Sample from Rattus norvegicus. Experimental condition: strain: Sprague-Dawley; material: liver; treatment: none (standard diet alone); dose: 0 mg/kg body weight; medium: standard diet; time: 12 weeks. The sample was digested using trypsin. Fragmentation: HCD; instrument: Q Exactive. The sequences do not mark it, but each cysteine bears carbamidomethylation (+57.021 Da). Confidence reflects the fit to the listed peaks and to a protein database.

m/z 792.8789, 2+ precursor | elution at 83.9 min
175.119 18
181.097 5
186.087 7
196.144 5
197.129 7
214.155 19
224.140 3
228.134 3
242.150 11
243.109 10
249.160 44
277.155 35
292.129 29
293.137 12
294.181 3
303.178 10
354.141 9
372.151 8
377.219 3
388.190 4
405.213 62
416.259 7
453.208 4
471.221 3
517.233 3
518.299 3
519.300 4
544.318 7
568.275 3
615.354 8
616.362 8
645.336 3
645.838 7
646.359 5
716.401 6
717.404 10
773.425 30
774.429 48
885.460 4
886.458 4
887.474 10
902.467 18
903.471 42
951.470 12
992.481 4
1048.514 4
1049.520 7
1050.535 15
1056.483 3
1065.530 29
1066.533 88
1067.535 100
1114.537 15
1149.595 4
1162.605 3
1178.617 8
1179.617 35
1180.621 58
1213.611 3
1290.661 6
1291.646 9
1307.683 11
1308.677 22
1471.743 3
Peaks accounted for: 175.119 = y1+ +R; 951.470 = y9+; 1114.537 = y10+ +Y; 1213.611 = y11+ +V; 372.151 = b4+; 471.221 = b5+ +V; 887.474 = y9-CH4SO+; 1050.535 = y10-CH4SO+; 354.141 = b4-H2O+; 453.208 = b5-H2O+
Best match: EGGQVYGTM(ox)GGMLIR (prob. 0.60) or EGGQVYGTMGGM(ox)LIR (prob. 0.30)
The site of the modification is ambiguous.
Organism: Rattus norvegicus
Precursor neutral mass: 1583.743 Da
Another precursor seems to contribute: IYQIYEGTAQIQR [z=2] - 277.155 = b2+; 303.178 = y2+; 405.213 = b3+; 416.259 = y3+; 518.299 = b4+; 544.318 = y4+; 615.354 = y5+; 716.401 = y6+; 773.425 = y7+; 902.467 = y8+; 1065.530 = y9+; 1178.617 = y10+